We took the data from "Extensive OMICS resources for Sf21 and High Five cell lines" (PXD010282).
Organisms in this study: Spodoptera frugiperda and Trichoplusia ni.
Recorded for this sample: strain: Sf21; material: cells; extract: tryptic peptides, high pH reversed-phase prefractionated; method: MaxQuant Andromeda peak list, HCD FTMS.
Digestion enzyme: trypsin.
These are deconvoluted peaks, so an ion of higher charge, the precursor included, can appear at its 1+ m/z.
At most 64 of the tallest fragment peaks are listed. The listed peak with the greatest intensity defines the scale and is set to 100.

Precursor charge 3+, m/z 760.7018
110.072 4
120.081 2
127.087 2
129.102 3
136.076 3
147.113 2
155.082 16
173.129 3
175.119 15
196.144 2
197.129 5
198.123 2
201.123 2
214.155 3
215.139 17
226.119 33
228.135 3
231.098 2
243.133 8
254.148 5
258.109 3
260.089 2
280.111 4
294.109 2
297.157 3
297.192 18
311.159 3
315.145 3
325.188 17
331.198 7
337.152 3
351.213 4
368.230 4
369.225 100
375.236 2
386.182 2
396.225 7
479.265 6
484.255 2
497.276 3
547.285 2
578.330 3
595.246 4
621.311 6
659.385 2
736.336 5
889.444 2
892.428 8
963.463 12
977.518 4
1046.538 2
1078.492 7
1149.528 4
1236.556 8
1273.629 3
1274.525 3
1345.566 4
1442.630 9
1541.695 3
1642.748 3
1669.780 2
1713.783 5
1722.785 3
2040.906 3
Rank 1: LEPGAVATVW[Trp->Kynurenin]SADSGVDHDPPR
Reliability: 0.85
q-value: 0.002; Source protein: Lamin-C-like (LOC113501742, A0A7E5WDM1); Position in protein: 523-544; Measured neutral mass: 2279.084 Da; Order taken from the database: L1-E2, P3-V6, W10-S14, G15-V16
Ions assigned: {"369.225": "y3", "226.119": "internal-PGA", "325.188": "internal-PGAV", "215.139": "a2", "155.082": "internal-PG", "175.119": "y1", "1442.630": "y13", "892.428": "y8", "243.133": "b2", "396.225": "internal-PGAVA", "621.311": "y5", "736.336": "y6", "1713.783": "y16", "351.213": "y3-H2O", "110.072": "immonium H", "173.129": "internal-TV-CO", "311.159": "y5²⁺", "228.135": "internal-GAV", "1642.748": "y15", "1541.695": "y14", "260.089": "internal-DSG", "127.087": "internal-PG-CO", "201.123": "internal-TV", "484.255": "y4"}